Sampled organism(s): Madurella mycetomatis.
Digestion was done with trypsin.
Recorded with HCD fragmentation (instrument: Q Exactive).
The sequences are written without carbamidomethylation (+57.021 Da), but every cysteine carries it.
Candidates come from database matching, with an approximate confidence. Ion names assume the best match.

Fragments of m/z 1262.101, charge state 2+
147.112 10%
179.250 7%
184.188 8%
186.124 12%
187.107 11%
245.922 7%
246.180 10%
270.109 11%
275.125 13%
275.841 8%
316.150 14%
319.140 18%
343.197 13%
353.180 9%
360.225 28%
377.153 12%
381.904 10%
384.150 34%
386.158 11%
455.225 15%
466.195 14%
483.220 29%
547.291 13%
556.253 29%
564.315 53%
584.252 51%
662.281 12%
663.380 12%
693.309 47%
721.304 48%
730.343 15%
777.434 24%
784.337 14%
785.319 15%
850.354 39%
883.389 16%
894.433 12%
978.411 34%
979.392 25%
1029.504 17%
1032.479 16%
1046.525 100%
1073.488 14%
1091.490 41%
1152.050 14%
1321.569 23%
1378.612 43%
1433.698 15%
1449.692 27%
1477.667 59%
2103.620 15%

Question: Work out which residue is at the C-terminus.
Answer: It is lysine (K).

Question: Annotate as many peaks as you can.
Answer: 147.112 = y1, 246.180 = y2, 360.225 = y3, 564.315 = y5, 663.380 = y6, 777.434 = y7, 1046.525 = y10, 187.107 = b2, 316.150 = b3, 584.252 = b5, 721.304 = b6, 850.354 = b7, 978.411 = b8, 1091.490 = b9, 1321.569 = b11, 1378.612 = b12, 1477.667 = b13, 343.197 = y3-17, 547.291 = y5-17, 1029.504 = y10-17, 1073.488 = b9-18, 730.343 = b13-18^2+, 556.253 = a5, 693.309 = a6, 270.109 = int(PGD), 275.125 = int(HH), 319.140 = int(GFN), 384.150 = int(PGDN), 483.220 = int(PGDNV)

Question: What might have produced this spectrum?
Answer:
1. SVEMHHEQLTEGVPGDNVGFNVK (0.99)